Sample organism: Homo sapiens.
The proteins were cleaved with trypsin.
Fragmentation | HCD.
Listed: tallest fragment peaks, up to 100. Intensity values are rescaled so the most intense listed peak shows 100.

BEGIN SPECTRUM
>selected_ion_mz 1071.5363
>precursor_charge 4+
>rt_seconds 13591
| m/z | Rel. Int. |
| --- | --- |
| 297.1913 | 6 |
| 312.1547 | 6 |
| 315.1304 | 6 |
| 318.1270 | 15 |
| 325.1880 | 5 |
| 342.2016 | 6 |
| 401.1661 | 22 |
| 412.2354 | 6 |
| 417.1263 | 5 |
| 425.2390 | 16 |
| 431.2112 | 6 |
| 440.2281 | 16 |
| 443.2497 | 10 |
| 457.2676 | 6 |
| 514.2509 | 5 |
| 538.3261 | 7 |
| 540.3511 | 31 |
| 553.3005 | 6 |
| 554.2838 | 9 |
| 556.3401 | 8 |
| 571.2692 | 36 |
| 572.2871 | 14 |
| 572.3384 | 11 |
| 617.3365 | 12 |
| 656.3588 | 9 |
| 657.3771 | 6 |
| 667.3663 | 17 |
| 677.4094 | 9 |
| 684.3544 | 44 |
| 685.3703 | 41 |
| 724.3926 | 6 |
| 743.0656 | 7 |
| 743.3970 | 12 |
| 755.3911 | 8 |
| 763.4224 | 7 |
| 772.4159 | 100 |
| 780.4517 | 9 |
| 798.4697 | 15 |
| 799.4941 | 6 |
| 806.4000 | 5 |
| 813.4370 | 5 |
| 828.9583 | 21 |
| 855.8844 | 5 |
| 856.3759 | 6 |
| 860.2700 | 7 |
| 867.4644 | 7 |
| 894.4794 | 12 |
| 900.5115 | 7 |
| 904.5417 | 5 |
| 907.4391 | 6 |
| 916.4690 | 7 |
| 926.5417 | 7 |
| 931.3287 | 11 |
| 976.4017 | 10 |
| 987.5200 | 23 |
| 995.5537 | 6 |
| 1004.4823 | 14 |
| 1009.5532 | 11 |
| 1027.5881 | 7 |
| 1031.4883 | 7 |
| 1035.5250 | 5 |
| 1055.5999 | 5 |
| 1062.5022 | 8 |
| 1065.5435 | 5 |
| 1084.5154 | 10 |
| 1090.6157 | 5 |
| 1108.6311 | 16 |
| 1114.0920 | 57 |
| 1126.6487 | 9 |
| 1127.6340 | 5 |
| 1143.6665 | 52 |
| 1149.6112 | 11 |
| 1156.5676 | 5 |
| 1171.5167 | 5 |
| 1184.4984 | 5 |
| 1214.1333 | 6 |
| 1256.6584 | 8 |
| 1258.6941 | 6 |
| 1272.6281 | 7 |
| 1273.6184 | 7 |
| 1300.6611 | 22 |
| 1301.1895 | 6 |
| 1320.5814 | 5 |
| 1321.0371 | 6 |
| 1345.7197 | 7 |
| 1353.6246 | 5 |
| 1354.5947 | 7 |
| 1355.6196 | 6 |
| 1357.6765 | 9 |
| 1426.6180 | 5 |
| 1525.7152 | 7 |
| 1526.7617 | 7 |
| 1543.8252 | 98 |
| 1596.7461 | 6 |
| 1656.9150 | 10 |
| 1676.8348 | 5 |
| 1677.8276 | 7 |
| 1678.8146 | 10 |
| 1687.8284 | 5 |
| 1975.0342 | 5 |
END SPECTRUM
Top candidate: LDLTLEIQTVGEQEN[Deamidated]GDEAPGVWMIPTSDPAANLHPAKPK - 70%; else LDLTLEIQTVGEQENGDEAPGVWMIPTSDPAANLHPAKPK with an M+1 precursor - 25%
Deamidation and a 13C precursor both add about 1 Da.
Protein: DNA-dependent protein kinase catalytic subunit (PRKDC, P78527) | Location: 579-618 | Measured neutral mass: 4282.116 Da
Explained peaks, assuming the first: 772.4159 y15^2; 1543.8252 y15; 1114.0920 y21^2; 1143.6665 y11; 684.3544 internal PGVWMI; 685.3703 b6; 571.2692 internal PGVWM; 540.3511 y5; 987.5200 y18^2; 401.1661 internal PTSD; 828.9583 y16^2; 667.3663 b6-18; 1108.6311 b10-18; 440.2281 internal PGVW; 425.2390 b4-18; 318.1270 internal WM; 798.4697 b7; 743.3970 y21^3 iso1; 894.4794 y17^2; 1149.6112 y22^2; 572.3384 y11^2; 1009.5532 b9-18; 443.2497 b4; 1656.9150 y16; 1357.6765 y26^2; 677.4094 y6; 1126.6487 b10; 780.4517 b7-18; 556.3401 b5; 763.4224 y15-18^2; 743.0656 y21^3; 538.3261 b5-18; 1345.7197 y13; 342.2016 b3; 1258.6941 y12; 297.1913 internal PAK; 315.1304 internal GEQ; 457.2676 internal LTLE; 1214.1333 y23^2; 431.2112 internal WMI; 904.5417 y8; 417.1263 internal EN[Deamidated]GD; 325.1880 internal APGV